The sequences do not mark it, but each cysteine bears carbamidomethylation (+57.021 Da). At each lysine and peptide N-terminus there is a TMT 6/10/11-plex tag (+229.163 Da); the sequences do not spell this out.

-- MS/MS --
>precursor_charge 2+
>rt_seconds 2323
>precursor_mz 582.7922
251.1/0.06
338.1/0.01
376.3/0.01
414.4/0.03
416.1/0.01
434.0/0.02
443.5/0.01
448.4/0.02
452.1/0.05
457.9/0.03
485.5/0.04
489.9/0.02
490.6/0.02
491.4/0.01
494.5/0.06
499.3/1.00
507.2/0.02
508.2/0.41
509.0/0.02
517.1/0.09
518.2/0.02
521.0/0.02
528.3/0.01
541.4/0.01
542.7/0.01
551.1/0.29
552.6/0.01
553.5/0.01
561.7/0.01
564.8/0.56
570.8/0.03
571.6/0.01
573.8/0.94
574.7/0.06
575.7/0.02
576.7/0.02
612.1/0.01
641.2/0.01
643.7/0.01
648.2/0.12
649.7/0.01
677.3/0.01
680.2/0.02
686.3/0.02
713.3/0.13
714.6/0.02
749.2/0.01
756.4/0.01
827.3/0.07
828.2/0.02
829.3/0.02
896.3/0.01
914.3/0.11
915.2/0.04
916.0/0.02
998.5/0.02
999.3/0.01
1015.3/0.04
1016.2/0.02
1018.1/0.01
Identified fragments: y2 = 251.1 | y4 = 452.1 | b3-H2O = 499.3 | b3 = 517.1 | b3 iso1 = 518.2 | y5 = 551.1 | precursor-H2O^2 = 573.8 | y6 = 648.2 | b5 = 713.3 | b6 = 827.3 | b6 iso1 = 828.2 | b7 = 914.3 | b7 iso1 = 915.2 | b8-NH3 = 998.5 | b8-NH3 iso1 = 999.3 | b8 = 1015.3 | b8 iso1 = 1016.2
First choice: GETPVNSTM [99%]
Molecular formula: C45[13C]4H82N11[15N]O18S
Precursor mass error: +0.3 ppm
Matched intensity: 64%
Cleavages seen: 6 of 8
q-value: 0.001
Protein match: Guanine nucleotide-binding protein G(I)/G(S)/G(O) subunit gamma-3 (GNG3, P63215)
Location: 3-11
Protein's organism: Homo sapiens
Neutral mass: 1163.570 Da
Peptide ends: one end was not made by the enzyme
Order not shown by the fragments: G1-T3

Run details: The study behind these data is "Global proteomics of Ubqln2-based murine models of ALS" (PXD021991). Species listed for the study: Homo sapiens and Mus musculus. Experimental condition: material: hippocampus; tmt channels: Ubqln2 knockout and wild type littermates mixed; method: TMT10-plex SPS-MS3, Orbitrap Fusion; fraction: 6. The proteins were cleaved with trypsin. The experiment used CID for fragmentation. Fragments were measured at unit resolution, so match them within 0.5 m/z.